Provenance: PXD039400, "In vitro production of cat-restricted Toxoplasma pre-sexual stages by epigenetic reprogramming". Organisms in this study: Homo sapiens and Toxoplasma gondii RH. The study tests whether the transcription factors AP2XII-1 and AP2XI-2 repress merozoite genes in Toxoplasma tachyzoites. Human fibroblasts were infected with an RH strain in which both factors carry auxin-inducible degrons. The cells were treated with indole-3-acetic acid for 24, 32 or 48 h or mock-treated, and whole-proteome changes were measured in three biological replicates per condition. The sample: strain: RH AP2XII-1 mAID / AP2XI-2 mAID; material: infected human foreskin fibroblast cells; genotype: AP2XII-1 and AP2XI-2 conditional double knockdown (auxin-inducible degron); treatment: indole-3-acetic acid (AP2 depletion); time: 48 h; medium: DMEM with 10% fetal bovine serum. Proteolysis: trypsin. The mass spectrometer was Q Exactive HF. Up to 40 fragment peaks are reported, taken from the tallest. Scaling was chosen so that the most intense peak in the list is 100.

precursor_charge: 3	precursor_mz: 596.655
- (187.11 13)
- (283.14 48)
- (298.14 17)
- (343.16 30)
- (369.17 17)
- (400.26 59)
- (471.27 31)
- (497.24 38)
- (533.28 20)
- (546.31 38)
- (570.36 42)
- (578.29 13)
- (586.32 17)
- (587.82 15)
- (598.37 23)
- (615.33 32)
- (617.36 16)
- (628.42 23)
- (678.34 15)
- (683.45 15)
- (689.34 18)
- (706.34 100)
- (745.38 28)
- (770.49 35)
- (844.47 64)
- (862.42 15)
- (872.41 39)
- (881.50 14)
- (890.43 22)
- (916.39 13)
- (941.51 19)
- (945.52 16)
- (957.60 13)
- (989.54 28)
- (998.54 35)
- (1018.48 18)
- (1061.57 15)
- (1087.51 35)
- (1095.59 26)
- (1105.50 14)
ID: FRLEC[Carbamidomethyl]PSQSLGLPVGK
Conf.: very likely, 90%
Theoretical neutral mass: 1786.9400 Da
Intensity explained: 42%
Bond coverage: 7 of 15
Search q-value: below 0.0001
From protein: NADH-cytochrome b5 reductase (BN1205_071810, B9PLM9)
Residues: 90-105
Taxon: Toxoplasma gondii
Neutral mass: 1786.943 Da
Order not shown by the fragments: F1-E4, P6-S7, G11-L12, P13-K16
What each peak is: 187.11 -> y2-17, 400.26 -> y4, 546.31 -> b4, 570.36 -> y6, 678.34 -> a5, 683.45 -> y7, 706.34 -> b5, 770.49 -> y8, 862.42 -> a7, 872.41 -> b7-18, 890.43 -> b7, 1018.48 -> b8, 1087.51 -> b9-18, 1105.50 -> b9